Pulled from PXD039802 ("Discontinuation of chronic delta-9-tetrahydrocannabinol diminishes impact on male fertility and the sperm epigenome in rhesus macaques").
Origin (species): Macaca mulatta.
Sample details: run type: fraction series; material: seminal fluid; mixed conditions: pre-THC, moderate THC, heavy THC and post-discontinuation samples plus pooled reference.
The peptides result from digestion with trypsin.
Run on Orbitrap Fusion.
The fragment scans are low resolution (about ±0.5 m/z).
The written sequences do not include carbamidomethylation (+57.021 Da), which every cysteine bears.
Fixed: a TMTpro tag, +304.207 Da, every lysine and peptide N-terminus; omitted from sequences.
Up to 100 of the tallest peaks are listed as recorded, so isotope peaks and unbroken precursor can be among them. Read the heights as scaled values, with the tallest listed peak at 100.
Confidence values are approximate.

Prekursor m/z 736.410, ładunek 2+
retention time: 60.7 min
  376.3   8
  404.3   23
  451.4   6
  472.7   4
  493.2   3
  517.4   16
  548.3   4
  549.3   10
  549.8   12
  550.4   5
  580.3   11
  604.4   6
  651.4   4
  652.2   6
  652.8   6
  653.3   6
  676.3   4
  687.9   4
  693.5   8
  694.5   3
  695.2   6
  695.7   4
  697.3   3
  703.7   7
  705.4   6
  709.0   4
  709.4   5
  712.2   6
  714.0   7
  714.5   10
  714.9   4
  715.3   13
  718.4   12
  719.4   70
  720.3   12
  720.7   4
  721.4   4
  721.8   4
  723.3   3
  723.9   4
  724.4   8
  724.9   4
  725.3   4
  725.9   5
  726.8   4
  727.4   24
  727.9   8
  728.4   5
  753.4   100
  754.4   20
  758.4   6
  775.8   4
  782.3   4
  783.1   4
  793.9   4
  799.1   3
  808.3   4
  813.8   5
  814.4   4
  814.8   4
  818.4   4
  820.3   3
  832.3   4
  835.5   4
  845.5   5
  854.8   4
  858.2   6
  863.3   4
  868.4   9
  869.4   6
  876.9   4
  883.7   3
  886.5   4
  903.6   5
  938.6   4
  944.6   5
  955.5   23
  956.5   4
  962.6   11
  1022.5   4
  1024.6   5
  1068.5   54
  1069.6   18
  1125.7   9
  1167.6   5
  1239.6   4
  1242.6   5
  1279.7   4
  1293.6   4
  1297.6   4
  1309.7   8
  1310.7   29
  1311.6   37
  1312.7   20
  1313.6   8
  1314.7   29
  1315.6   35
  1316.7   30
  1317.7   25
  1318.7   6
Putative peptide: VLSDGSVYTAR
Posterior probability: 0.99
Molecular formula: C58[13C]7H107N15[15N]2O21
Order taken from the database: G5-V7, T9-A10
Labelled peaks: a1 376.3, b1 404.3, b2 517.4, b3 604.4, b4 719.4, b4 M+1 720.3, prec-H2O(2+) 727.4, y7 753.4, y7 M+1 754.4, b5-H2O 758.4, a6 835.5, b6-H2O 845.5, y8 868.4, y8 M+1 869.4, b7-H2O 944.6, y9 955.5, y9 M+1 956.5, b7 962.6, y10 1068.5, y10 M+1 1069.6, b8 1125.7, b10-H2O 1279.7, b10 1297.6